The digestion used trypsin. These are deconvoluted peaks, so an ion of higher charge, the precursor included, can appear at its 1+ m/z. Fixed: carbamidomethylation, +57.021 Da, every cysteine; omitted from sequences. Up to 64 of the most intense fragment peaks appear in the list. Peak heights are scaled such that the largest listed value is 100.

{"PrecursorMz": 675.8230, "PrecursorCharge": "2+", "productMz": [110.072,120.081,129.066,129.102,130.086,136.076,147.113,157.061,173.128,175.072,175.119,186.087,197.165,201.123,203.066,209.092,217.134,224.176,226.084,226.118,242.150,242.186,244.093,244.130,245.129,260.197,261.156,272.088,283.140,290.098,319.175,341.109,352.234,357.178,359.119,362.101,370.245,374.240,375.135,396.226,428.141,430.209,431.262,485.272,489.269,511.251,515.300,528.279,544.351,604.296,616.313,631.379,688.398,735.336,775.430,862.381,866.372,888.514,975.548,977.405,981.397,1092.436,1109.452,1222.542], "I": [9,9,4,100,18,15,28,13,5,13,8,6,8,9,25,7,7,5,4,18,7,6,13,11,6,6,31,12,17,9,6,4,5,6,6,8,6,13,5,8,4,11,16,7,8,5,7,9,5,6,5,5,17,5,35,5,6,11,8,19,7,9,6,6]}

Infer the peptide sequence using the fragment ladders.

The precursor's neutral mass is 1349.631 Da, given m/z 675.8230 and charge 2+.

y series, C-terminal residue first, counted from water plus a proton (19.018):
y1 147.113: +128.095 = K
y2 261.156: +114.043 = N
y3 374.240: +113.084 = L/I
y4 489.269: +115.029 = D
y5 604.296: +115.027 = D
y6 735.336: +131.040 = M
y7 866.372: +131.036 = M
y8 981.397: +115.025 = D
y9 1109.452: +128.055 = Q
y10 1222.542: +113.090 = L/I
MH+ - last y ion: 128.10 = K

b ladder from the N-terminus, baseline proton = 1.007:
b2 242.186: +241.179 = a gap that could be K + L/I
b3 370.245: +128.059 = Q
b4 485.272: +115.027 = D
b5 616.313: +131.041 = M
b7 862.381: +246.068 = a gap that could be D + M
b8 977.405: +115.024 = D
Taking water and the last b ion from MH+ leaves 355.22 = a stretch that the mass alone does not identify

Matched peptide: KLQDMMDDINK. Calculated mass: 1349.632 Da. Telling L from I takes more than these masses.

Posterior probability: 0.99
Peak annotations:
129.102 → y1-18
130.086 → y1-17
147.113 → y1
224.176 → b2-18
242.186 → b2
244.130 → y2-17
261.156 → y2
352.234 → b3-18
357.178 → int LQD
362.101 → int MDD
370.245 → b3
374.240 → y3
375.135 → int QDM
485.272 → b4
489.269 → y4
604.296 → y5
616.313 → b5
735.336 → y6
862.381 → b7
866.372 → y7
977.405 → b8
981.397 → y8
1092.436 → y9-17
1109.452 → y9
1222.542 → y10